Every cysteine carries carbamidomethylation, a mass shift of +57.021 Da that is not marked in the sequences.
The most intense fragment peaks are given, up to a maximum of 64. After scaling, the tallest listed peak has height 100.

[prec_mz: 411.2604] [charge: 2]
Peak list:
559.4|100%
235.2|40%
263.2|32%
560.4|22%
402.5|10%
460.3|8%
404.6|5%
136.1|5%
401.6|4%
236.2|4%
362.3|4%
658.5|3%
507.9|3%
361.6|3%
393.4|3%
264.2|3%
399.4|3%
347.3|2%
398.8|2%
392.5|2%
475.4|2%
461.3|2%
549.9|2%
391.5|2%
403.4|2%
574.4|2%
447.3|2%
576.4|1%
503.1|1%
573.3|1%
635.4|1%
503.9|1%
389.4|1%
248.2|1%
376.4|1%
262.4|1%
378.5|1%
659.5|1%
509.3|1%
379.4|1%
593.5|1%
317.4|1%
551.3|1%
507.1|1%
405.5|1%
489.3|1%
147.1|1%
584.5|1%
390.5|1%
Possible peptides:
1. YVVLVTK (confidence 0.99)
Calculated mass: 820.5058 Da
Intensity explained: 76%
Backbone bonds with an ion: 4 of 6
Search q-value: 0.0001
Observed mass: 820.506 Da
Order not shown by the fragments: V5-K7
Interpreted peaks:
y5	559.4
a2	235.2
b2	263.2
y5 isotope	560.4
parent-H2O++	402.5
y4	460.3
b3	362.3
y6	658.5
y3	347.3
b4	475.4
y4 isotope	461.3
y6 isotope	659.5

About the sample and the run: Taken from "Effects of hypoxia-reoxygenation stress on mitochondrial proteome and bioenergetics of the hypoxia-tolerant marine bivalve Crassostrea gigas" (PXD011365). Organism(s): Magallana gigas. Sample conditions: material: gill mitochondria; extract: phosphoprotein-enriched mitochondrial proteins. For digestion, trypsin was used. Fragment m/z values are accurate only to about 0.5.